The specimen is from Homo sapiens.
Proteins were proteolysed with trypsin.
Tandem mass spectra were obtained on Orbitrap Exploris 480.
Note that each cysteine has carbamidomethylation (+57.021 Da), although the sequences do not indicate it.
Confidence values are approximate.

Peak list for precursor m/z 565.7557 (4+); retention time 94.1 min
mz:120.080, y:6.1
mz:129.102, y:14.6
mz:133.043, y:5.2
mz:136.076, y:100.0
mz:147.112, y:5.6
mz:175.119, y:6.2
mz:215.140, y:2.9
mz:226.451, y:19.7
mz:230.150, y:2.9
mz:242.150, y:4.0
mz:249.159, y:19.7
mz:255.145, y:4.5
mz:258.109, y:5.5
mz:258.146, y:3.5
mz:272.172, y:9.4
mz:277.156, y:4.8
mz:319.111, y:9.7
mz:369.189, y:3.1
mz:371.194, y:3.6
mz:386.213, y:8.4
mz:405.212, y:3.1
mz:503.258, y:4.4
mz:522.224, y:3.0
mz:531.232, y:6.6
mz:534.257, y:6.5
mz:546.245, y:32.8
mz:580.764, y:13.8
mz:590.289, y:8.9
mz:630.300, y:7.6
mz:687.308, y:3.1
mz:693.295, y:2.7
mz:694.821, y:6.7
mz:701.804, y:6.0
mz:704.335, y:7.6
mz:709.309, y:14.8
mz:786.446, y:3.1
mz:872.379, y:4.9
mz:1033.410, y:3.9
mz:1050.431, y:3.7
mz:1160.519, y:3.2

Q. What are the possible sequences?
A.
1. TKEEYGHSEVVEYYCNPR | 99%

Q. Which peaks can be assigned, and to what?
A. 133.043 imm(C(cam)); 136.076 imm(Y); 175.119 y1; 230.150 b2; 255.145 y2-NH3; 258.146 internal KE; 272.172 y2; 369.189 y3-NH3; 386.213 y3; 522.224 b9-H2O++; 531.232 b9++; 546.245 y4; 580.764 b10++; 630.300 b11++; 694.821 b12++; 709.309 y5; 872.379 y6; 1160.519 b10